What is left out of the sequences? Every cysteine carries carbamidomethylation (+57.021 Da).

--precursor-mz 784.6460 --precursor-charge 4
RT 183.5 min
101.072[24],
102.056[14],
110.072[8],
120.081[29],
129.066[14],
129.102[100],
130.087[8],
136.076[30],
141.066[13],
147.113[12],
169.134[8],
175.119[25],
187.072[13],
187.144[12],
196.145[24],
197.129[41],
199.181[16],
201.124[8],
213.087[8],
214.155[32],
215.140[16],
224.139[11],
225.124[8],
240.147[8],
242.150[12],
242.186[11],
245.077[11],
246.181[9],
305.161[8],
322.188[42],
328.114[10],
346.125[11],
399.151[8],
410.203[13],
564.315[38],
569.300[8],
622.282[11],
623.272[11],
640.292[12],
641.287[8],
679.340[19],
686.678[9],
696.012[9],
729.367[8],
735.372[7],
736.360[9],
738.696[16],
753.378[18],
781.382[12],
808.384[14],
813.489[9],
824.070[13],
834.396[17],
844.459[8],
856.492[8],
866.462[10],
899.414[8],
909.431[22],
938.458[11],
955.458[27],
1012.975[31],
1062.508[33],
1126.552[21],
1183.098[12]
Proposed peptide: QLADETLLKVDLENRCQSLTEDLEFR - almost certain
Modifications: only the fixed ones | Chemical formula: C133H219N37O48S | Monoisotopic mass: 3134.5554 Da | Precursor mass error: -0.2 ppm | Explained intensity: 59% | From protein: Lamin-B1 (LMNB1, P20700) | Protein positions: 183-208 | Observed mass: 3134.555 Da
What each peak is: 322.188 y2 | 197.129 internal TL-H2O | 564.315 y4 | 1062.508 y17(2+) | 214.155 a2 | 1012.975 y16(2+) | 120.081 imm F | 955.458 y15(2+) | 175.119 y1 | 101.072 a1 | 909.431 y7 | 1126.552 y18(2+) | 679.340 y5 | 753.378 b7-H2O | 834.396 y13(2+) | 215.140 internal TL | 808.384 y6 | 102.056 imm E | 187.072 internal AD | 410.203 b4-H2O | 640.292 b6-H2O | 1183.098 y19(2+) | 242.150 b2 | 187.144 internal TL-CO | 245.077 internal DE | 346.125 internal DET | 224.139 b2-H2O | 242.186 internal LK | 866.462 b8-H2O | 328.114 internal DET-H2O | 201.124 internal SL | 305.161 y2-NH3 | 225.124 b2-NH3

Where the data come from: Biological source: Homo sapiens. Sample details: material: peripheral blood mononuclear cells; treatment: inflammatory stimulation plus dexamethasone; extract: nuclear proteins; method: Q Exactive LC-MS/MS. Proteins were cut into peptides with trypsin. Dissociation method: HCD.